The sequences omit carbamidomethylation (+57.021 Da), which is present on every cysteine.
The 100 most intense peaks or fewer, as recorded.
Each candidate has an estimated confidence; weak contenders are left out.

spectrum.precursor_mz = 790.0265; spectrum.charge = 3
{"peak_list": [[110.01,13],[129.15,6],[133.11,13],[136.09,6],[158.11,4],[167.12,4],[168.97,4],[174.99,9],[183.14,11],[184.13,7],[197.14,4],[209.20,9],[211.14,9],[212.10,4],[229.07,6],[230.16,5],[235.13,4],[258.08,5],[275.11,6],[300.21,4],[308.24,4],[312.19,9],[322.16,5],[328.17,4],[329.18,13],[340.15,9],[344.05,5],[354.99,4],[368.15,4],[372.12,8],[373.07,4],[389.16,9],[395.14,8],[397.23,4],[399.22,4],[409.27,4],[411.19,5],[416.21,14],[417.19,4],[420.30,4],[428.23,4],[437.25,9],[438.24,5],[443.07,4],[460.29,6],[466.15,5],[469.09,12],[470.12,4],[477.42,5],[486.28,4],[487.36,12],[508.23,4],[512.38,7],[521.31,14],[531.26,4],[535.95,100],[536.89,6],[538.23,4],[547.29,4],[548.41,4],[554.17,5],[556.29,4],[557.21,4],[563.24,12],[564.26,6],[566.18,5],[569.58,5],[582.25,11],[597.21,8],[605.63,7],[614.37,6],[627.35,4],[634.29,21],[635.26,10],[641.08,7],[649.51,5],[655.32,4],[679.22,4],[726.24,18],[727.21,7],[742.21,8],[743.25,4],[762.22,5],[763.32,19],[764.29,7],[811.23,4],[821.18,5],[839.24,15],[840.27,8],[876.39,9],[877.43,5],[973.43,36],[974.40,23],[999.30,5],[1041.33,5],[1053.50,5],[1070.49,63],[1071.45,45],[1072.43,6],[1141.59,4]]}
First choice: CPHAMEICNNAPPLEAFSPGR (99%)
Modifications: only the fixed ones
Formula: C100H154N30O31S3
Monoisotopic mass: 2367.0558 Da
Intensity explained: 56%
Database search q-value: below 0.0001
Measured neutral mass: 2367.058 Da
Annotation: [(110.01, "imm. H"), (174.99, "y1"), (258.08, "b2"), (312.19, "y3-NH3"), (329.18, "y3"), (395.14, "b3"), (416.21, "y4"), (417.19, "y4 iso1"), (466.15, "b4"), (487.36, "y9^2"), (535.95, "y10^2"), (563.24, "y5"), (597.21, "b5"), (634.29, "y6"), (635.26, "y6 iso1"), (726.24, "b6"), (727.21, "b6 iso1"), (763.32, "y7"), (764.29, "y7 iso1"), (839.24, "b7"), (840.27, "b7 iso1"), (876.39, "y8"), (877.43, "y8 iso1"), (973.43, "y9"), (974.40, "y9 iso1"), (999.30, "b8"), (1070.49, "y10"), (1071.45, "y10 iso1"), (1141.59, "y11")]

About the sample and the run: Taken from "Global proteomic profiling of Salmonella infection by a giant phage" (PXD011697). Organism of origin: Salmonella phage SPN3US. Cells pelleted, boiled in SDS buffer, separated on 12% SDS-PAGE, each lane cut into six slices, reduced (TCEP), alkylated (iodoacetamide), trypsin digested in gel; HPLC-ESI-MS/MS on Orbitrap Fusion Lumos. Conditions of this sample: material: cells; medium: M9CA medium with glucose. Peptides were produced with trypsin as the protease. The mass spectrometer was Orbitrap Fusion Lumos. Fragment tolerance: 0.5 m/z.